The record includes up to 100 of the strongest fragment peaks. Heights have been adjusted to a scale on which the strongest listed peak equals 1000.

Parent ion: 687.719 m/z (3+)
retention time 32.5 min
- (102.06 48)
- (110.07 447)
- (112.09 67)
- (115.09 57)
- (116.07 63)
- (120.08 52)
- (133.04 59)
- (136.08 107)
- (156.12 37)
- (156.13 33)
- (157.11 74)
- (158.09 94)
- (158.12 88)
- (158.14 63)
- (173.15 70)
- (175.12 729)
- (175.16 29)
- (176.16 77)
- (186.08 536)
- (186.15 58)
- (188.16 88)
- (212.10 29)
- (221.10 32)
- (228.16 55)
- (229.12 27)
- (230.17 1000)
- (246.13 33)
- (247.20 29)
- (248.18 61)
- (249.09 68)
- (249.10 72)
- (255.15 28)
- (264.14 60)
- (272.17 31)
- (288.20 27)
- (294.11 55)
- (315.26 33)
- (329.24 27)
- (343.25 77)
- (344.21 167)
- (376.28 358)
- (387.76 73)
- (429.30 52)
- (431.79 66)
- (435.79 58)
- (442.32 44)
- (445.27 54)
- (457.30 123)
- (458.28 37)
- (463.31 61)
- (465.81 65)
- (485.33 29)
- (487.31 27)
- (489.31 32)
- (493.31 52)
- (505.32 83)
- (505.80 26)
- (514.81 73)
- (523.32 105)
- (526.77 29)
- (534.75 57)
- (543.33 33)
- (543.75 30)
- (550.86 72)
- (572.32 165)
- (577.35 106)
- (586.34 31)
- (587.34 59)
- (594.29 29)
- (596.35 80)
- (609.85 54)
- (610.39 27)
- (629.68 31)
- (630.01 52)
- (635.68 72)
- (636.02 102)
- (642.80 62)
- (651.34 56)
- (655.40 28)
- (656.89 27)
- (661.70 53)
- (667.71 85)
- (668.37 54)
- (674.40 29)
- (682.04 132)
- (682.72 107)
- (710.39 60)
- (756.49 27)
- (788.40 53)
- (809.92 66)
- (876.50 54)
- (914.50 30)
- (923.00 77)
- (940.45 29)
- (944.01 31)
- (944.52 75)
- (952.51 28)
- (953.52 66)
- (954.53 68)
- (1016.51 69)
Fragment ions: 175.12 [y1]; 465.81 [y5^2]; 523.32 [y6^2]; 344.21 [b1]; 457.30 [b2]; 572.32 [b3]; 788.40 [b5]; 1016.51 [b7]; 944.01 [b12^2]; 157.11 [y1-H2O]; 158.09 [y1-NH3]; 514.81 [y6-NH3^2]; 429.30 [a2]; 682.04 [precursor-NH3^3]; 756.49 [EK(tmt)LR internal]; 102.06 [imm E]; 112.09 [imm R-NH3]; 230.17 [intact tag]
Match: (tmt)-NLDDTIDDEK(tmt)LRR
Est. probability: 98%
Other candidates: none
Mods: a TMT 6/10/11-plex tag on the N-terminus and a TMT 6/10/11-plex tag on K10 | Chemical formula: C81[13C]8H151N23[15N]2O30 | Calculated mass: 2060.1268 Da | Matched intensity: 36% | Protein match: Polyadenylate-binding protein (Pabpc4, Q6PHQ9) | Location: 300-312 | Order not shown by the fragments: D4-T5, I6-D7, E9-R12

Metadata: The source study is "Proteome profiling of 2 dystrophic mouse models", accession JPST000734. Sample source (organism): Mus musculus. Peptides were produced with trypsin as the protease. Fragmentation by HCD; spectra measured on Q Exactive.